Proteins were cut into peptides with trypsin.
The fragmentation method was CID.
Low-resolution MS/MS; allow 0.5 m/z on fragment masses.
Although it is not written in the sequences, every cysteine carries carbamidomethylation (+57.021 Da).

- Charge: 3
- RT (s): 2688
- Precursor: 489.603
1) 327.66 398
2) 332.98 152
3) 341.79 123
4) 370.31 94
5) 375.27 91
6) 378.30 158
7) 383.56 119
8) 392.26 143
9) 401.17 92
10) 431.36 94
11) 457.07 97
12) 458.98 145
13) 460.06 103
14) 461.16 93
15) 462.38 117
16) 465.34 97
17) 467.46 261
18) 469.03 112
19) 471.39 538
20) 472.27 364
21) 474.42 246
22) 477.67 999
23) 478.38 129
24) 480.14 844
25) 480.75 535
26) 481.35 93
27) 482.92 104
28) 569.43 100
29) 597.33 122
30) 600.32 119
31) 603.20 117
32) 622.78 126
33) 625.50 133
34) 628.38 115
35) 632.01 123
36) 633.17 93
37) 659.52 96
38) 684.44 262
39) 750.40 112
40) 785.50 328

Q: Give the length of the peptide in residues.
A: Peptide length = 13 residues.

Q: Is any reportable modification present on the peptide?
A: Yes, the peptide has a heavy SILAC label on K3 and a heavy SILAC label on K13.

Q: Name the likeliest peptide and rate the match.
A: GFK(+8.01)NNLTSNLTNK(+8.01)
Assignment confidence: 0.99

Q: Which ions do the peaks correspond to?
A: 341.79 b6++ | 370.31 y3 | 392.26 b7++ | 569.43 b5 | 597.33 y5 | 632.01 y11++ | 684.44 y6 | 785.50 y7

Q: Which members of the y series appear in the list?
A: y3, y5, y6, y7 and y11.

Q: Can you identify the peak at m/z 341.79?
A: Identity of m/z 341.79: b6++ - the first 6 residues (GFKNNL), charge 2+.